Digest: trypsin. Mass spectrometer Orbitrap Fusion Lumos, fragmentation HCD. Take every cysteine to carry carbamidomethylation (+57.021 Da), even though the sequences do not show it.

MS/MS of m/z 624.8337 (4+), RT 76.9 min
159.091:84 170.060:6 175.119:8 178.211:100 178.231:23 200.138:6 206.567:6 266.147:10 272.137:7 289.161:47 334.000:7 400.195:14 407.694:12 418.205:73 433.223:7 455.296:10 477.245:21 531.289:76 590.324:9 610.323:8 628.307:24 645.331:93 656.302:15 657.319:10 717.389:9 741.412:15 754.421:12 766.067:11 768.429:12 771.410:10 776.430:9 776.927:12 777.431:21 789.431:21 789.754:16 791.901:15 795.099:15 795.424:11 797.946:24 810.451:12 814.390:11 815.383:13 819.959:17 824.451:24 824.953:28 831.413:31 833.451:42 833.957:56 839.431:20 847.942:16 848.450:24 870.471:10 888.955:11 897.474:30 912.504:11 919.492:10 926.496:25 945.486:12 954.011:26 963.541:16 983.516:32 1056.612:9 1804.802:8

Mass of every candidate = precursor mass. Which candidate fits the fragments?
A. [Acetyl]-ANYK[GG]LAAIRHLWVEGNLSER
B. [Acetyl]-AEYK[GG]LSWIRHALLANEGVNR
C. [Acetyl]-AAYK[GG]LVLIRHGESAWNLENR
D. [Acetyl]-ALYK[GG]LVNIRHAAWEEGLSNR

Candidate C.

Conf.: near certain, 99%
Assigned peaks:
Imm-W: 159.091
y1: 175.119
y4++: 266.147
y2-NH3: 272.137
y2: 289.161
y3-H2O: 400.195
y6-NH3++: 407.694
y3: 418.205
internal K[GG]LV: 455.296
internal AYK[GG]: 477.245
y4: 531.289
y5-NH3: 628.307
y5: 645.331
b12++: 754.421
y18+++: 771.410
b13-NH3++: 789.431
y19+++: 795.099
b13++: 797.946
y6-NH3: 814.390
b14-H2O++: 824.451
b14-NH3++: 824.953
y6: 831.413
b14++: 833.451
b14++ 13C: 833.957
y14-NH3++: 839.431
y14++: 847.942
y14++ 13C: 848.450
y15-NH3++: 888.955
y15++: 897.474
b15++: 926.496
y16++: 954.011
b16++: 983.516